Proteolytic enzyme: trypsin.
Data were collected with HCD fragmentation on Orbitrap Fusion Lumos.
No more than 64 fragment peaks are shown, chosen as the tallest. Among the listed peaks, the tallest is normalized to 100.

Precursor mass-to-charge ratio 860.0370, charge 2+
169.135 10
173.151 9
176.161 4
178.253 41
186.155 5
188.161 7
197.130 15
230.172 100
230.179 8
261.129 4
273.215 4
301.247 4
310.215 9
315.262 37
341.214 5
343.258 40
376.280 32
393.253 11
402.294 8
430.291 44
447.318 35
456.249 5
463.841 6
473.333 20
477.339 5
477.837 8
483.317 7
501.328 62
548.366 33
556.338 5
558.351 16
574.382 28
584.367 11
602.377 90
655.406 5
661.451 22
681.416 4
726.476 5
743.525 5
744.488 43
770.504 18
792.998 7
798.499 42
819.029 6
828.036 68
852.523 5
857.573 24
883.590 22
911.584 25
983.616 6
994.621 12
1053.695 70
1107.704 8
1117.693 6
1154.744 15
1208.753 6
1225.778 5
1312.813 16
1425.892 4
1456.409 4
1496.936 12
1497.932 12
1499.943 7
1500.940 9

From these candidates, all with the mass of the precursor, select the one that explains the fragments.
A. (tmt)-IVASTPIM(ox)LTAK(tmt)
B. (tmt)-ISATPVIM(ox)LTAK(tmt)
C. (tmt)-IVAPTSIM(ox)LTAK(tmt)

Option: B; peptide: (tmt)-ISATPVIM(ox)LTAK(tmt).

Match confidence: confident, 99%
Peak labels: PV-CO internal at 169.135, PV internal at 197.130, whole tag at 230.172, IM(ox) internal at 261.129, PVI internal at 310.215, a1+ at 315.262, b1+ at 343.258, y1+ at 376.280, a2+ at 402.294, b2+ at 430.291, y2+ at 447.318, a3+ at 473.333, b3-H2O+ at 483.317, b3+ at 501.328, y3+ at 548.366, a4+ at 574.382, b4-H2O+ at 584.367, b4+ at 602.377, y4+ at 661.451, b5-H2O+ at 681.416, y5-CH4SO+ at 744.488, a6+ at 770.504, b6+ at 798.499, precursor-CH4SO++ at 828.036, y6-CH4SO+ at 857.573, a7+ at 883.590, b7+ at 911.584, b8-CH4SO+ at 994.621, y8-CH4SO+ at 1053.695, b9-CH4SO+ at 1107.704, y8+ at 1117.693, y9-CH4SO+ at 1154.744, b10-CH4SO+ at 1208.753, y10-CH4SO+ at 1225.778, y11-CH4SO+ at 1312.813